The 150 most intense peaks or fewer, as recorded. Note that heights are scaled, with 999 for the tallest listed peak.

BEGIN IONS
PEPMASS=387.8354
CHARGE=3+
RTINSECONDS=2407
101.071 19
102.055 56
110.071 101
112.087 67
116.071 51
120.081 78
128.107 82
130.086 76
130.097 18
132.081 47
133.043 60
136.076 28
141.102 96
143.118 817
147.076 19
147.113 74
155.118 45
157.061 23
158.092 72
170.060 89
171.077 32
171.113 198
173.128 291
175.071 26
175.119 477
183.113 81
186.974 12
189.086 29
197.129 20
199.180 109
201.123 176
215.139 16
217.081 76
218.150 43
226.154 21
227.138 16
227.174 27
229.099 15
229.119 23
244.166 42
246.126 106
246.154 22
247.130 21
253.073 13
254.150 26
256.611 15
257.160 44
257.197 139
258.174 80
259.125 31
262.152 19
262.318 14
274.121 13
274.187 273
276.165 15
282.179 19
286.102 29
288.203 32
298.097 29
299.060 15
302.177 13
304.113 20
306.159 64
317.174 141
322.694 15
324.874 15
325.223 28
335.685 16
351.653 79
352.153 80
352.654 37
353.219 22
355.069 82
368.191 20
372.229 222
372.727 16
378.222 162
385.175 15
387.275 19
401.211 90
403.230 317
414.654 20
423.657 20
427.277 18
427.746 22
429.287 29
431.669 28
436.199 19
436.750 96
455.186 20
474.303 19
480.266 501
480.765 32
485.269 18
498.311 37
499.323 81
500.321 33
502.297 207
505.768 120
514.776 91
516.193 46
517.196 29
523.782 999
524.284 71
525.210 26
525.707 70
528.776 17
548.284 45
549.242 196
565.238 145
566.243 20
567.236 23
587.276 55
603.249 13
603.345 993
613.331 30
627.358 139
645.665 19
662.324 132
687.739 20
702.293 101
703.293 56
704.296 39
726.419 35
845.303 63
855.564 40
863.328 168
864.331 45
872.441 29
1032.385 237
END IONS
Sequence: LWC(cam)HEC(cam)TR
Reliability: 90%
Modified residues: carbamidomethylation on C3 and carbamidomethylation on C6; Elemental formula: C48H72N16O14S2; Calculated monoisotopic mass: 1160.4855 Da; Precursor error: -1.0 ppm; Intensity explained: 13%; Backbone bonds with an ion: 6 of 7; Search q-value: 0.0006; Source protein: Male fertility factor kl3 (kl-3, A8Y5B7); Location: 2786-2793; Species: Drosophila melanogaster; Residues the ladder does not order: L1-W2
Explained peaks: y1 = 175.119 | y2 = 276.165 | y3 = 436.199 | y4 = 565.238 | y5 = 702.293 | y5 2+ = 351.653 | y6 2+ = 431.669 | y1-NH3 = 158.092 | y4-H2O 2+ = 274.121 | y6-NH3 = 845.303 | y7-NH3 2+ = 516.193 | Imm-E = 102.055 | Imm-H = 110.071 | Imm-R-NH3 = 112.087 | Imm-C(cam) = 133.043 | y4 isotope = 566.243 | y5 isotope = 703.293 | y5 2nd isotope = 704.296

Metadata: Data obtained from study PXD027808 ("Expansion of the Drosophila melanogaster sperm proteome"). Taxonomy: Drosophila melanogaster. Recorded for this sample: strain: w1118; material: sperm from seminal vesicles; time: 7 days old; medium: cornmeal medium. Peptides were generated by digestion with trypsin. Instrument of acquisition: Q Exactive.